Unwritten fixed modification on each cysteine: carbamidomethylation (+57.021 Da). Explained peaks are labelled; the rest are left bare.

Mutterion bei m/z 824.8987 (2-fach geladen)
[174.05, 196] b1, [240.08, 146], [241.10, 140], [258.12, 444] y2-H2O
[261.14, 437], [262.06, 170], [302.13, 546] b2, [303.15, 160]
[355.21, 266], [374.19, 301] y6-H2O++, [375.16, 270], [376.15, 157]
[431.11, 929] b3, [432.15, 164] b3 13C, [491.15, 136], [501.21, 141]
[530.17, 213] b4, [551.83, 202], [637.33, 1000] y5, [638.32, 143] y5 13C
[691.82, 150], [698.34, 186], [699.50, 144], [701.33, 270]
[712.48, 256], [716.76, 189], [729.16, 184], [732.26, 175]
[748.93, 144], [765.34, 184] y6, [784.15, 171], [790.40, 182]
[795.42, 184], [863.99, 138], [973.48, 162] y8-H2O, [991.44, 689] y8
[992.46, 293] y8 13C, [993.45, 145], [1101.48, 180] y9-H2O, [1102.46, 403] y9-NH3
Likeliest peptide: [Acetyl]-MQEVQPEKPYTEK
Probability: 99%
Theoretical neutral mass: 1647.7814 Da
Matched intensity: 55%
Bond coverage: 7 of 12
Protein match: Alpha-1,4 glucan phosphorylase (Tery_0218, Q119W7)
Residues: 1-13
Observed mass: 1647.783 Da
Order not shown by the fragments: P6-E7, P9-K13

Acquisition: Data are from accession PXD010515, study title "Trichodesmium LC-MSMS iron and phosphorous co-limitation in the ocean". The biological source of the sample is Trichodesmium erythraeum IMS101. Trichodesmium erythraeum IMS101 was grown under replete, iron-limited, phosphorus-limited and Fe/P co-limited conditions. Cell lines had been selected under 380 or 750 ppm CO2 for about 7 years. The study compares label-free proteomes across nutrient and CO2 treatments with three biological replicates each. Conditions of this sample: strain: IMS101. The proteins underwent trypsin digestion. Data were collected on Orbitrap Fusion. Fragments were measured at unit resolution, so match them within 0.5 m/z.